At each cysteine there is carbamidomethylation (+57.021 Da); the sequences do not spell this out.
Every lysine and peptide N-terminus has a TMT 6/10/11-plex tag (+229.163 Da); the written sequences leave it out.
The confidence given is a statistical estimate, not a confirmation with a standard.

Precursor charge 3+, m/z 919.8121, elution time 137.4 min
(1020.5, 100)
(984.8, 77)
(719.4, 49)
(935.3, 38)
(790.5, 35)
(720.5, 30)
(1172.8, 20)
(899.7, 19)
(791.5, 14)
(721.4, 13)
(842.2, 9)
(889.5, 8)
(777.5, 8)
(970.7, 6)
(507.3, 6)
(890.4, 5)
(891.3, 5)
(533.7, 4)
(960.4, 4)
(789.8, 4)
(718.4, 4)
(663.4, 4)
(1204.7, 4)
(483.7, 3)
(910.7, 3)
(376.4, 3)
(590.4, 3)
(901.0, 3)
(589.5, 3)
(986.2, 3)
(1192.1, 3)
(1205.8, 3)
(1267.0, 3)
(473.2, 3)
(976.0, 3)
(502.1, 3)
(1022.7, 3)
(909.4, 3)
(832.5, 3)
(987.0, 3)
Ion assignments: 376.4 [y1 +K], 507.3 [y2 +M], 719.4 [y4 +PD], 790.5 [y5 +A], 889.5 [y6 +V], 960.4 [y7 +A], 1204.7 [y9 +ED], 909.4 [b7], 483.7 [b8++ +G], 663.4 [b11++ +VIF], 842.2 [b14++ +DIE], 899.7 [b15++ +D], 935.3 [b16++ +A], 984.8 [b17++ +V], 1020.5 [b18++ +A], 777.5 [b13++ or b6-NH3], 720.5 [y4 13C], 791.5 [y5 13C], 890.4 [y6 13C], 1205.8 [y9 13C]
Peptide matches:
#1 AGQ[Deamidated]VHADGVIFDIEDAVAPDMK (good)
Mods: deamidation on Q3
Calculated mass: 2756.4097 Da
Bonds covered: 11 of 21
Protein's organism: Paratrimastix pyriformis
Residues whose order the peaks leave open: A1-D7, V9-F11, D12-I13, P19-D20

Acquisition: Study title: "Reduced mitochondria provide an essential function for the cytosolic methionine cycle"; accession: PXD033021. Taxonomy: Paratrimastix pyriformis. Recorded for this sample: material: cells; tmt channels: differential centrifugation subcellular fractions (LOPIT). Digestion: trypsin. The fragmentation method was CID, and the measurements were made on Orbitrap Fusion. MS2 resolution: low (0.5 m/z tolerance).